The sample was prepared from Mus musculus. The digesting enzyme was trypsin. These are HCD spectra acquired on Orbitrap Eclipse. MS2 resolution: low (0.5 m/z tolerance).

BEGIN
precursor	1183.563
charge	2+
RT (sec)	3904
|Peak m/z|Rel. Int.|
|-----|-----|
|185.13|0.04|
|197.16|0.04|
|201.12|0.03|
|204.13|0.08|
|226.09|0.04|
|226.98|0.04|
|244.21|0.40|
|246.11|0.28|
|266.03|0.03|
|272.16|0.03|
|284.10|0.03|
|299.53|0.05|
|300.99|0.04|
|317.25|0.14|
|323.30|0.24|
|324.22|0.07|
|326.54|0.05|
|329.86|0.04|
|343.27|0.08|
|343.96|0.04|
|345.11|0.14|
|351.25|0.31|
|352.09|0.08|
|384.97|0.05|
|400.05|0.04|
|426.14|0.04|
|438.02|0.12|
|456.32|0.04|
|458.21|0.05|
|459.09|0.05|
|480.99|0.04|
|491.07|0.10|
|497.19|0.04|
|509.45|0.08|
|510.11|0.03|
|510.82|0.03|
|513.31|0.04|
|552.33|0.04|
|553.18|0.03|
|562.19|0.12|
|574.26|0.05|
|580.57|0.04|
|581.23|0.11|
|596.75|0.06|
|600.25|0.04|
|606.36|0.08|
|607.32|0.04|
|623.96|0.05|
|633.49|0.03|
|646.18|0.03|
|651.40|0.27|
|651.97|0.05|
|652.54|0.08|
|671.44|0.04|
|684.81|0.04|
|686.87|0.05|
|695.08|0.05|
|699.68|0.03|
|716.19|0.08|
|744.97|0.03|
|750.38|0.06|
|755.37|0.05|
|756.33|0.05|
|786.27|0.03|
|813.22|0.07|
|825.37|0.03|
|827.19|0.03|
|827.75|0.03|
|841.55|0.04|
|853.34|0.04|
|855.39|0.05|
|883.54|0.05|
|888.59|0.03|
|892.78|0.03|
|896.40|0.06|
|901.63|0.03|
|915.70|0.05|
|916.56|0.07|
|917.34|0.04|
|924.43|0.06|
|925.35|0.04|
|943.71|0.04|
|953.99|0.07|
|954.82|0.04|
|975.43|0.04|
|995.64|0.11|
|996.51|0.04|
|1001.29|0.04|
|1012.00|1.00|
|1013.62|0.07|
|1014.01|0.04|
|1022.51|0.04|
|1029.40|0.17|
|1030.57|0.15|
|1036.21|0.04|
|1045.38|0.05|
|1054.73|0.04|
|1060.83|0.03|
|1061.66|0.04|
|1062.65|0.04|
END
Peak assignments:
y2 +PK: 244.21
y3 +V: 343.27
y4 +D: 458.21
y8: 916.56
b3 +GGM: 246.11
b4 +V: 345.11
b10: 853.34
b11 +A: 924.43
b12 +A: 995.64
a4: 317.25
b11 iso1: 925.35
b12 iso1: 996.51
Call: GGMVPGPVSAAAPASEAAEEEDVPK
Estimated confidence: 99%
Mods: none; Matched intensity: 19%; Bonds covered: 9 of 24; From protein: Large ribosomal subunit protein bL12m (Mrpl12, Q9DB15); Location: 102-126; Taxon: Mus musculus; Cleavage: one end was not made by the enzyme